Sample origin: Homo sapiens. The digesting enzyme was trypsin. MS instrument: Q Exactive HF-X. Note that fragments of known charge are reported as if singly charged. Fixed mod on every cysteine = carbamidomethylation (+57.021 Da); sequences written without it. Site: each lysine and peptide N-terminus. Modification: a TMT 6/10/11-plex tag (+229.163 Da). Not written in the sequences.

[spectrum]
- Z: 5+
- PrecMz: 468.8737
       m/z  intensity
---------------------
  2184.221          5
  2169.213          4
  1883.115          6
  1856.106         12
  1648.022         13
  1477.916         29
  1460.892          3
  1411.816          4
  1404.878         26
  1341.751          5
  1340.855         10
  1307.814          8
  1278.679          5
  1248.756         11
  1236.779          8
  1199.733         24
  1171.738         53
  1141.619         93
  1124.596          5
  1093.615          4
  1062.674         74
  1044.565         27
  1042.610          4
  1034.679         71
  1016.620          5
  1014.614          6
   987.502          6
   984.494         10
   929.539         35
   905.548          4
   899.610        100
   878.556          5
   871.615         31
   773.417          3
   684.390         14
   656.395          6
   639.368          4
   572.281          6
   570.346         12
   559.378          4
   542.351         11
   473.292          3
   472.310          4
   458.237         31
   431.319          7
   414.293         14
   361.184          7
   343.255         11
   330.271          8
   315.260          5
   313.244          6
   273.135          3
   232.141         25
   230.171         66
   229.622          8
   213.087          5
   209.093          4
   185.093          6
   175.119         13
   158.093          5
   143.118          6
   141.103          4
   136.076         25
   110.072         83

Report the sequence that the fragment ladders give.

A neutral mass of 2339.332 Da follows from the precursor at m/z 468.8737 with charge 5+.

Starting from water plus a proton (19.018), the y series reads from the C-terminus:
y1 175.119: +156.101 = R
y2 232.141: +57.022 = G
y3 361.184: +129.043 = E
y4 458.237: +97.053 = P
y5 572.281: +114.044 = N
y6 929.539: +357.258 = K(+229.16)
y7 1044.565: +115.026 = D
y8 1141.619: +97.054 = P
y9 1278.679: +137.060 = H
Last y ion to MH+: 1061.66 = residues not identified by this step

Start at 1.007 (a proton) and follow the b series from the N-terminus:
b1 343.255: +342.248 = L/I with the terminal +229.16
b2 414.293: +71.038 = A
b3 542.351: +128.058 = Q
b4 899.610: +357.259 = K(+229.16)
b5 1062.674: +163.064 = Y
b6 1199.733: +137.059 = H
b8 1411.816: +212.083 = a gap that fits D + P (order open)
b10 1883.115: +471.299 = a gap that fits K(+229.16) + N (order open)

The match is the peptide LAQKYHPDKNPEGR. Its calculated mass is 2339.332 Da. The mass differences alone cannot distinguish L from I.

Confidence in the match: firm, 99%
Assigned peaks: 175.119 = y1+ | 232.141 = y2+ | 361.184 = y3+ | 458.237 = y4+ | 229.622 = y4++ | 572.281 = y5+ | 929.539 = y6+ | 1044.565 = y7+ | 1141.619 = y8+ | 1278.679 = y9+ | 343.255 = b1+ | 414.293 = b2+ | 542.351 = b3+ | 899.610 = b4+ | 1062.674 = b5+ | 1199.733 = b6+ | 1411.816 = b8+ | 1883.115 = b10+ | 158.093 = y1-NH3+ | 1124.596 = y8-NH3+ | 315.260 = a1+ | 871.615 = a4+ | 1034.679 = a5+ | 1171.738 = a6+ | 185.093 = int. PD-CO | 213.087 = int. PD | 472.310 = int. KN | 473.292 = int. DK | 570.346 = int. PDK | 684.390 = int. PDKN | 110.072 = H immonium | 136.076 = Y immonium | 230.171 = tag ion